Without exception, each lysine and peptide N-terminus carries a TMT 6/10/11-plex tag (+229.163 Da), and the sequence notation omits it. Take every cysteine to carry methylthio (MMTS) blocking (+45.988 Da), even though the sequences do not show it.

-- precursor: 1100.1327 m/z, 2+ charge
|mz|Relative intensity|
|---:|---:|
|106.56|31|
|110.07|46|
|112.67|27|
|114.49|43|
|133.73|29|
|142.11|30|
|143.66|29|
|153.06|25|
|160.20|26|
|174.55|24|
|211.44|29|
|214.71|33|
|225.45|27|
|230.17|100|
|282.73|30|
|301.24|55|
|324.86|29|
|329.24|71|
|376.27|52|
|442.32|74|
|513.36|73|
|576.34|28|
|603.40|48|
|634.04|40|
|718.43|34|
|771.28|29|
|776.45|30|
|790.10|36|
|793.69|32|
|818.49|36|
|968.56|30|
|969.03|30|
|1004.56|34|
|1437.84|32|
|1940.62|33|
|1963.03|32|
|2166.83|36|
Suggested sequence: VLAAFSEGLNHLDNLK - 99%
Theoretical neutral mass: 2198.2465 Da
Matched intensity: 46%
What each peak is: 110.07 immonium H | 230.17 whole tag | 301.24 a1 | 329.24 b1 | 376.27 y1 | 442.32 b2 | 513.36 b3 | 603.40 y3 | 718.43 y4 | 818.49 b6 | 968.56 y6 | 1004.56 b8

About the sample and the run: Sample organism: Oryctolagus cuniculus. Recorded for this sample: strain: New Zealand White; material: left ventricular myocardium; tmt channels: daunorubicin-treated and saline control, 3 animals each. The enzyme used for digestion was trypsin. The mass spectrometer used was Q Exactive, with HCD as the fragmentation method.